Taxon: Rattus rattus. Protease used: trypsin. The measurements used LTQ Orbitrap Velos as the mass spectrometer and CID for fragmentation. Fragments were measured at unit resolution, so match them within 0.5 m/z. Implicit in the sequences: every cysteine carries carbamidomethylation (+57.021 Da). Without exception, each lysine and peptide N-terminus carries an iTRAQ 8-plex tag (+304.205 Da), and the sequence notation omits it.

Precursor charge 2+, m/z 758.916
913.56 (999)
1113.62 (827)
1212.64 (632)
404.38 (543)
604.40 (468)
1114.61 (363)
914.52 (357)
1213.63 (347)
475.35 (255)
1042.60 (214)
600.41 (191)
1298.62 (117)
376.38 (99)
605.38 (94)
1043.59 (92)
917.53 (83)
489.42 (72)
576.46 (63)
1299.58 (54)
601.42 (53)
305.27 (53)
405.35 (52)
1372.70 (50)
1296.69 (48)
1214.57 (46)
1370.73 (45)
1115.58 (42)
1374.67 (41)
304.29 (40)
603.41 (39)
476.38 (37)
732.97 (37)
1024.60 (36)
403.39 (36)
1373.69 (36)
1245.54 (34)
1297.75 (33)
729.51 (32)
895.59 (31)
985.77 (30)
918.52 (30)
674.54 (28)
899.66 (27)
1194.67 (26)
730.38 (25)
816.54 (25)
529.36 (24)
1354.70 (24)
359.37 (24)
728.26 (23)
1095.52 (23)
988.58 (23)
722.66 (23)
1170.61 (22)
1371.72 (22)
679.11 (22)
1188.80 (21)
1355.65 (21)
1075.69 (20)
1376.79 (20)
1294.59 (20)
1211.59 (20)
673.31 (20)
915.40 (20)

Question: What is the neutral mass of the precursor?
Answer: 1515.817 Da, the result of (m/z minus 1.00728) times 2.

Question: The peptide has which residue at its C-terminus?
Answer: Arginine (R).

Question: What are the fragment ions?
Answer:
ion	m/z
y5	529.36
y6 +A	600.41
y7 +E	729.51
y8 +S	816.54
y9 +P	913.56
y10 +E	1042.60
y11 +A	1113.62
b1 +V	404.38
b2 +A	475.35
b3 +E	604.40
b6 +PSE	917.53
b7 +A	988.58
b8 +S	1075.69
b9 +L	1188.80
y9-H2O	895.59
y10-H2O	1024.60
y11-H2O	1095.52
b6-H2O	899.66
b9-H2O	1170.61
a1	376.38
a3	576.46
b1 iso1	405.35
b2 iso1	476.38
y6 iso1	601.42
b3 iso1	605.38
y9 iso1	914.52
b6 iso1	918.52
y10 iso1	1043.59
y11 iso1	1114.61

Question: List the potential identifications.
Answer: VAEPSEASLGPR
Match probability: 0.99
Other candidates: none found

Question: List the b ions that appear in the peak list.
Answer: b1, b2, b3, b6, b7, b8 and b9.

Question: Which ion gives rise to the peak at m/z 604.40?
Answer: The peak at m/z 604.40 is the ion b3, which here means the first 3 residues (VAE), charge 1+.

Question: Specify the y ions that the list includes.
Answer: y5, y6, y7, y8, y9, y10 and y11.

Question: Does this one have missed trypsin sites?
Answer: None.